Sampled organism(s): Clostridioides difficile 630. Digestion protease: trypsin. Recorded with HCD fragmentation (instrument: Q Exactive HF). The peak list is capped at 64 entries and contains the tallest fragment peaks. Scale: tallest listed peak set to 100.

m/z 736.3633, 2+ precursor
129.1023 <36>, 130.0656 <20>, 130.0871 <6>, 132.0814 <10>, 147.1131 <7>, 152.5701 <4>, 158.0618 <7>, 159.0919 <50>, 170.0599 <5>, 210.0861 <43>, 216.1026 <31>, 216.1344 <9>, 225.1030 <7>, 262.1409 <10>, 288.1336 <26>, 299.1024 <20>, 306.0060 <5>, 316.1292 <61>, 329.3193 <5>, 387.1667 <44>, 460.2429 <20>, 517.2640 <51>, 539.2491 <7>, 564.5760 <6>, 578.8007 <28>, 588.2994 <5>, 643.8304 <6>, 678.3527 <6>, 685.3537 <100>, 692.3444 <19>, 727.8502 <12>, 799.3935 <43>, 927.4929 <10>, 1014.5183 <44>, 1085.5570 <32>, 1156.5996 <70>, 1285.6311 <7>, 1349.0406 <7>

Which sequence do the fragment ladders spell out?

The precursor ion at m/z 736.3633 carries charge 2+, so its neutral mass is 1470.712 Da.

y fragments, read from the C-terminus, starting with one water and one proton (19.018):
y1 147.1131: +128.0953 = K
y2 262.1409: +115.0278 = D
y4 460.2429: +198.1020 = perhaps P + T (order unknown)
y5 517.2640: +57.0211 = G
y6 588.2994: +71.0354 = A
y7 685.3537: +97.0543 = P
y8 799.3935: +114.0398 = N
y9 927.4929: +128.0994 = K
y10 1014.5183: +87.0254 = S
y11 1085.5570: +71.0387 = A
y12 1156.5996: +71.0426 = A
y13 1285.6311: +129.0315 = E
Intact peptide (MH+) less the final y ion: 186.09 = W

From a start of one proton (1.007), the b ions read from the N-terminal end:
b2 316.1292: +315.1219 = perhaps E + W (order unknown)
b3 387.1667: +71.0375 = A

Partial sequence: WEAASKNPAG[198.1020]DK.

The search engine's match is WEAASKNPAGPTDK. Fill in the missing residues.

198.1020 = PT (calculated 198.100)
Its calculated mass is 1470.710 Da, and the precursor gives 1470.712.

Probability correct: 99%
Explained peaks:
  129.1023 y1-H2O+
  130.0871 y1-NH3+
  147.1131 y1+
  159.0919 imm W
  216.1344 int. SK
  262.1409 y2+
  288.1336 a2+
  316.1292 b2+
  387.1667 b3+
  460.2429 y4+
  517.2640 y5+
  539.2491 int. PAGPTD
  578.8007 y12++
  588.2994 y6+
  685.3537 y7+
  727.8502 precursor-NH3++
  799.3935 y8+
  927.4929 y9+
  1014.5183 y10+
  1085.5570 y11+
  1156.5996 y12+
  1285.6311 y13+